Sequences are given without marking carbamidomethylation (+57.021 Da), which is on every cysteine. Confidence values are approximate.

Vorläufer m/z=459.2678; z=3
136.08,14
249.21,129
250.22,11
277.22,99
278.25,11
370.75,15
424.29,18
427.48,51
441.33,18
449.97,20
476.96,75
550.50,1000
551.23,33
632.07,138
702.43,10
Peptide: IYFVIFHPLAR
Probability: 0.99
Calculated mass: 1374.7812 Da
Explained intensity: 93%
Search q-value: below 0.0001
Measured neutral mass: 1374.782 Da
Peak annotations:
136.08,14 imm(Y)
249.21,129 a2
250.22,11 ?
277.22,99 b2
278.25,11 ?
370.75,15 ?
424.29,18 b3
427.48,51 y7^2
441.33,18 ?
449.97,20 ?
476.96,75 y8^2
550.50,1000 y9^2
551.23,33 ?
632.07,138 y10^2
702.43,10 ?

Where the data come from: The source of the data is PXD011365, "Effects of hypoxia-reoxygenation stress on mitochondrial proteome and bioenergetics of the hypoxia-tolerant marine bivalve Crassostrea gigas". Sampled organism(s): Magallana gigas. Recorded for this sample: material: gill mitochondria; extract: phosphoprotein-enriched mitochondrial proteins. Enzymatic digestion was performed using trypsin. Fragments were measured at unit resolution, so match them within 0.5 m/z.